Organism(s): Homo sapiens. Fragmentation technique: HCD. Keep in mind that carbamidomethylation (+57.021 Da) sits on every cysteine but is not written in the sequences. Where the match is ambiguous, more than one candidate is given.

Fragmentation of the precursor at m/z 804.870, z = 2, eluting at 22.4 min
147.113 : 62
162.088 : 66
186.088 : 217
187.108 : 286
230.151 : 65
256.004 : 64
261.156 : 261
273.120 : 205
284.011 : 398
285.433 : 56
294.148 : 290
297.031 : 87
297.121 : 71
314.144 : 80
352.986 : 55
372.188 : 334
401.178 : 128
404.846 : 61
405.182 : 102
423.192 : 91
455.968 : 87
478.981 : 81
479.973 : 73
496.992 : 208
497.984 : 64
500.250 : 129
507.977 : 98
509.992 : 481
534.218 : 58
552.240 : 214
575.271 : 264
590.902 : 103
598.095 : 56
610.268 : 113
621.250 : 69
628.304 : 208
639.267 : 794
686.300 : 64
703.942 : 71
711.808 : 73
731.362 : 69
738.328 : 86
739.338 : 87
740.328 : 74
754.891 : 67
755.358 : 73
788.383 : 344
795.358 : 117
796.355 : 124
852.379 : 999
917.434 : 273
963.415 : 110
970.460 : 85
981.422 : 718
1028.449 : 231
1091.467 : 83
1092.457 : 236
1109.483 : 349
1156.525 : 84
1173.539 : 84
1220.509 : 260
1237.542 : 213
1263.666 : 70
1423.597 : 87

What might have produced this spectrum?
{"VSGQQQEGGVSEEM[Oxidation]K": "very strong"}

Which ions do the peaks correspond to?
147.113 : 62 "y1"
162.088 : 66 "unassigned"
186.088 : 217 "int GQ"
187.108 : 286 "b2"
230.151 : 65 "y2-CH4SO"
256.004 : 64 "unassigned"
261.156 : 261 "unassigned"
273.120 : 205 "int SGQ"
284.011 : 398 "unassigned"
285.433 : 56 "unassigned"
294.148 : 290 "y2"
297.031 : 87 "unassigned"
297.121 : 71 "unassigned"
314.144 : 80 "int GQQ"
352.986 : 55 "unassigned"
372.188 : 334 "b4"
401.178 : 128 "int SGQQ"
404.846 : 61 "unassigned"
405.182 : 102 "y3-H2O"
423.192 : 91 "y3"
455.968 : 87 "unassigned"
478.981 : 81 "unassigned"
479.973 : 73 "unassigned"
496.992 : 208 "unassigned"
497.984 : 64 "unassigned"
500.250 : 129 "b5"
507.977 : 98 "unassigned"
509.992 : 481 "unassigned"
534.218 : 58 "unassigned"
552.240 : 214 "y4"
575.271 : 264 "y5-CH4SO"
590.902 : 103 "unassigned"
598.095 : 56 "unassigned"
610.268 : 113 "y11-H2O^2"
621.250 : 69 "y5-H2O"
628.304 : 208 "b6"
639.267 : 794 "y5"
686.300 : 64 "unassigned"
703.942 : 71 "unassigned"
711.808 : 73 "y13^2"
731.362 : 69 "y7-CH4SO"
738.328 : 86 "unassigned"
739.338 : 87 "b7-H2O"
740.328 : 74 "b7-NH3"
754.891 : 67 "unassigned"
755.358 : 73 "unassigned"
788.383 : 344 "y8-CH4SO"
795.358 : 117 "y7"
796.355 : 124 "parent-NH3^2"
852.379 : 999 "y8"
917.434 : 273 "unassigned"
963.415 : 110 "y9-H2O"
970.460 : 85 "b10"
981.422 : 718 "y9"
1028.449 : 231 "unassigned"
1091.467 : 83 "y10-H2O"
1092.457 : 236 "y10-NH3"
1109.483 : 349 "y10"
1156.525 : 84 "unassigned"
1173.539 : 84 "y11-CH4SO"
1220.509 : 260 "y11-NH3"
1237.542 : 213 "y11"
1263.666 : 70 "unassigned"
1423.597 : 87 "unassigned"